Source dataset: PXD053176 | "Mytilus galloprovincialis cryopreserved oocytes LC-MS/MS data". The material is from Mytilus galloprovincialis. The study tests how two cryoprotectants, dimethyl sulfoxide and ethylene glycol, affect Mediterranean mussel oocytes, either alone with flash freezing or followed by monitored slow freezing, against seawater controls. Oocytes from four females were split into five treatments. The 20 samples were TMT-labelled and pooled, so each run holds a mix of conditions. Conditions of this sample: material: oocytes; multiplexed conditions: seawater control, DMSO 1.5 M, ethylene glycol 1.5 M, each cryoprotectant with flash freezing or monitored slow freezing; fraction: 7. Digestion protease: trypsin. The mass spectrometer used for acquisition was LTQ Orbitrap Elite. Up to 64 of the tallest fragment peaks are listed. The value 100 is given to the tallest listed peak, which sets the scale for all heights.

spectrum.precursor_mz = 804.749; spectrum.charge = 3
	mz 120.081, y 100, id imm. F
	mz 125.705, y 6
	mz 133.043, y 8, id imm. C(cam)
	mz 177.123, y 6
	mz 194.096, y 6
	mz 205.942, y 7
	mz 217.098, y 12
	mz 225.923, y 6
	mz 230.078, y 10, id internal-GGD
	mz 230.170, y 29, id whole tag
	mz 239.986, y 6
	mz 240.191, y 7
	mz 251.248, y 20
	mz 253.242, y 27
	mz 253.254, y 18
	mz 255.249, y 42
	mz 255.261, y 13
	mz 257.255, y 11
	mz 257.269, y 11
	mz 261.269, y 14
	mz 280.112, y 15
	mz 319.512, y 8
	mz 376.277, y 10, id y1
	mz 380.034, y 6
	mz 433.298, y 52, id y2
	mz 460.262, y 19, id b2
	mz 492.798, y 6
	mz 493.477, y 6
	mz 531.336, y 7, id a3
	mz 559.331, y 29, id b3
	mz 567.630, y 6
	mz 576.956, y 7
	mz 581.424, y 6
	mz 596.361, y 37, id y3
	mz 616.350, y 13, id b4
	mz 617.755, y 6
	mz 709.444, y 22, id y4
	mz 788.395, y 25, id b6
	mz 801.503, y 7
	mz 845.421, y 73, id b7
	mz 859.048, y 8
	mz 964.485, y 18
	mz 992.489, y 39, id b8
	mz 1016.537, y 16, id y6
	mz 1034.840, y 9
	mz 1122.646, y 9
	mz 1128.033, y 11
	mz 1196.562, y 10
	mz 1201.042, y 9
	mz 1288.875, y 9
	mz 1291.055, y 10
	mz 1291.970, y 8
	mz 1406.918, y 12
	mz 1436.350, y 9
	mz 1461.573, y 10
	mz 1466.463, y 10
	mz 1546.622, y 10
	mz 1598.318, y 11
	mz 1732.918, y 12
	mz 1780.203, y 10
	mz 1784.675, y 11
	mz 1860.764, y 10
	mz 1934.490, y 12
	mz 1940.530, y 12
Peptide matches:
1. (tmt)-ETVGGDGFFSAVC(cam)FLYGK(tmt) (very strong, 99%)
Modifications: a TMT 6/10/11-plex tag on the N-terminus, carbamidomethylation on C13 and a TMT 6/10/11-plex tag on K18 | Chemical formula: C106[13C]8H168N22[15N]2O31S | Calculated mass: 2411.2237 Da | Matched intensity: 49% | Bond coverage: 11 of 17 | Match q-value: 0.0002 | From protein: Sialate O-acetylesterase (MGAL_10B088044, A0A8B6FQ59) | Residues: 185-202 | Species: Mytilus galloprovincialis | Order taken from the database: E1-T2, G5-D6, F9-V12, C13-F14